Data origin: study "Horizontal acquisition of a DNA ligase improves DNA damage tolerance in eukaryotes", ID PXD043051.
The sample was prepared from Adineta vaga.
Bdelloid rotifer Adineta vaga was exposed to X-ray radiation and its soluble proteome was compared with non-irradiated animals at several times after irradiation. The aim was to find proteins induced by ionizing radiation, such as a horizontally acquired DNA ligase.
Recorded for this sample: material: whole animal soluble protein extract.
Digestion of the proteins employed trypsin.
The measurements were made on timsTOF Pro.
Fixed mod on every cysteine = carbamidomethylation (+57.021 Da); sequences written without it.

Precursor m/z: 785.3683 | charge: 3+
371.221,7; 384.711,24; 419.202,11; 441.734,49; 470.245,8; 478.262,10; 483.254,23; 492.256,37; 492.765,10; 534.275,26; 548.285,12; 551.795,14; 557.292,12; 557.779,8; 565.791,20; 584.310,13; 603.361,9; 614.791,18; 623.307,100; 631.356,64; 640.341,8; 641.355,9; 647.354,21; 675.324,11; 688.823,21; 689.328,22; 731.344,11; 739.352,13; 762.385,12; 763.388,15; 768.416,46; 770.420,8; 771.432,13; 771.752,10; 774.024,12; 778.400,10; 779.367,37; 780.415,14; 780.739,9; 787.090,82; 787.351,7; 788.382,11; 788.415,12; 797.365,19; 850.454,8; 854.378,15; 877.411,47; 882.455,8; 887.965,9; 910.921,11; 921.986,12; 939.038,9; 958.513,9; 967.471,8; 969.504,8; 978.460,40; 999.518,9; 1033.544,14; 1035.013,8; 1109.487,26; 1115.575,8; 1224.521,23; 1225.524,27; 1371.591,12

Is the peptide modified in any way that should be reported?
Negative.

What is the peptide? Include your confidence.
FRDVLHNTFDMTDDILMDR, confident

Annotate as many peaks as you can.
384.711 [b6++] | 419.202 [b3] | 441.734 [b7++] | 483.254 [b8-H2O++] | 492.256 [b8++] | 534.275 [y4] | 565.791 [b9++] | 603.361 [a5] | 614.791 [b10-NH3++] | 623.307 [b10++] | 631.356 [b5] | 647.354 [y5] | 688.823 [b11++] | 689.328 [b11++ 13C] | 739.352 [b12++] | 762.385 [y6] | 768.416 [b6] | 779.367 [prec-H2O+++] | 854.378 [b14++] | 877.411 [y7] | 882.455 [b7] | 910.921 [b15++] | 967.471 [b16++] | 978.460 [y8] | 1109.487 [y9] | 1224.521 [y10] | 1225.524 [y10 13C] | 1371.591 [y11]

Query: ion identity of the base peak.
Ion: b10++. m/z: 623.307. Corresponds to the first 10 residues (FRDVLHNTFD), charge 2+.

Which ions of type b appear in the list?
b3, b5, b6, b7, b8, b9, b10, b11, b12, b14, b15 and b16.

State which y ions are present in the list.
y4, y5, y6, y7, y8, y9, y10 and y11.

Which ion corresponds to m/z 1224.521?
Identity of m/z 1224.521: y10 - the last 10 residues (DMTDDILMDR), charge 1+.